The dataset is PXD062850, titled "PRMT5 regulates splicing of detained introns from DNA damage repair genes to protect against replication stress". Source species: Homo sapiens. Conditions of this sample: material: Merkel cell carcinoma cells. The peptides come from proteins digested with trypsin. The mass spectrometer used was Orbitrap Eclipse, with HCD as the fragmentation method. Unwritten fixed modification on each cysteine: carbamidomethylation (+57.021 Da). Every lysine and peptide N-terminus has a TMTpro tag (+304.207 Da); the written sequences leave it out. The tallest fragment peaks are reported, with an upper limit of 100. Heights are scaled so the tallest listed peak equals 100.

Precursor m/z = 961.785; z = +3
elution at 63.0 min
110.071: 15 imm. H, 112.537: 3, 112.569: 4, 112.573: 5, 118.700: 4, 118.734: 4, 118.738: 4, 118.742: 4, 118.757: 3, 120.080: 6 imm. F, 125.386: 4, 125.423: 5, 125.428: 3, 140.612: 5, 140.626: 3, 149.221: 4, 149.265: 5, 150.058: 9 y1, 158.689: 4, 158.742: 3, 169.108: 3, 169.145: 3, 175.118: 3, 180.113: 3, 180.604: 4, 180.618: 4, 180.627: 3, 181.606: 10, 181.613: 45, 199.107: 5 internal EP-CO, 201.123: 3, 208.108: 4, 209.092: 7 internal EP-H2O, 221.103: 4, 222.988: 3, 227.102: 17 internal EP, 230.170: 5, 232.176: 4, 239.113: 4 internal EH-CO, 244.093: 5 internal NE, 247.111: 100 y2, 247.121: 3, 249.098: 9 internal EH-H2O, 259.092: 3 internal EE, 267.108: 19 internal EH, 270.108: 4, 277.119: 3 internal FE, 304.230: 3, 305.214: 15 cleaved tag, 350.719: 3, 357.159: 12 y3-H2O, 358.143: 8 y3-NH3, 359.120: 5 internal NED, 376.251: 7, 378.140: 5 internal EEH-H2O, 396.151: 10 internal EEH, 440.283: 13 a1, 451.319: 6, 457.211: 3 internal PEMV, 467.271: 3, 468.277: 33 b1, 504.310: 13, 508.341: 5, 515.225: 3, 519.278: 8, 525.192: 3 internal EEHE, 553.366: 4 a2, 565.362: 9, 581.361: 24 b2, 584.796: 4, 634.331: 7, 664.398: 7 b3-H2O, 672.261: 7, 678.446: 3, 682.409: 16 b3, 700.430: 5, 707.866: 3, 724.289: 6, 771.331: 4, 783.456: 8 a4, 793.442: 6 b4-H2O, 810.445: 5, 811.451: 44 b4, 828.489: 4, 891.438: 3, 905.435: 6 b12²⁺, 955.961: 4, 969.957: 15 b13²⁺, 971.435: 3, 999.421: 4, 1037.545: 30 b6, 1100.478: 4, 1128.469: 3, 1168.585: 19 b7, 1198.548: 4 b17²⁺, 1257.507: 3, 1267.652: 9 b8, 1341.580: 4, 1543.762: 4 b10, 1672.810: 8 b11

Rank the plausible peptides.
YITEPEMVFEEHEVNEDIQPM
Conf.: 99%
Not ruled out: nothing close

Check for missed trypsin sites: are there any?
None present.

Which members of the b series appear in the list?
b1, b2, b3, b4, b6, b7, b8, b10, b11, b12, b13 and b17.

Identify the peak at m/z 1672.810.
mz=1672.810; ion=b11; description=the first 11 residues (YITEPEMVFEE), charge 1+

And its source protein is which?
G-rich sequence factor 1 (GRSF1, Q12849), residues 349 to 369.